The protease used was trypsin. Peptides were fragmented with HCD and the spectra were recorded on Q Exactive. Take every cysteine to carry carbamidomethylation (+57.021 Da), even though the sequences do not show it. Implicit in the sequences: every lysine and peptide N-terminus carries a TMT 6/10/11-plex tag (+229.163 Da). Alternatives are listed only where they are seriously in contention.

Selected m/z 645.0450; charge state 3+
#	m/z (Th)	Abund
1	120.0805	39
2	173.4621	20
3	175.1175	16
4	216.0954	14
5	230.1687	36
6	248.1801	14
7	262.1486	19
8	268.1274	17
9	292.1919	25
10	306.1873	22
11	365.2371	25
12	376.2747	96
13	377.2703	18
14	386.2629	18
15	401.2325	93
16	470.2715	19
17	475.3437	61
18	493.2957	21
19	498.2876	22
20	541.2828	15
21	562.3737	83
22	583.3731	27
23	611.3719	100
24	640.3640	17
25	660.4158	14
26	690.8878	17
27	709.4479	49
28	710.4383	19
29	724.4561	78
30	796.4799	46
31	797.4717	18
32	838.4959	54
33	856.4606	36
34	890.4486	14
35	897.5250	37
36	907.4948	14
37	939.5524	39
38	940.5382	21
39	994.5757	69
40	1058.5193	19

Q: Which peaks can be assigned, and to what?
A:
| m/z | ion |
|---|---|
| 376.2747 | y1 |
| 475.3437 | y2 |
| 562.3737 | y3 |
| 709.4479 | y4 |
| 796.4799 | y5 |
| 897.5250 | y6 |
| 994.5757 | y7 |
| 401.2325 | b2 |
| 498.2876 | b3 |
| 611.3719 | b4 |
| 724.4561 | b5 |
| 838.4959 | b6 |
| 939.5524 | b7 |
| 583.3731 | a4 |
| 120.0805 | F immonium |
| 230.1687 | tag ion |

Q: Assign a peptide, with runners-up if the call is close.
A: GNPLLNTPTSFSVK (99%)

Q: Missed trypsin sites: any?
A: None were missed.

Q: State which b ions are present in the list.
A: b2, b3, b4, b5, b6 and b7.

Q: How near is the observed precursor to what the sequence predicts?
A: Computed m/z 645.0435, giving +2.4 ppm error.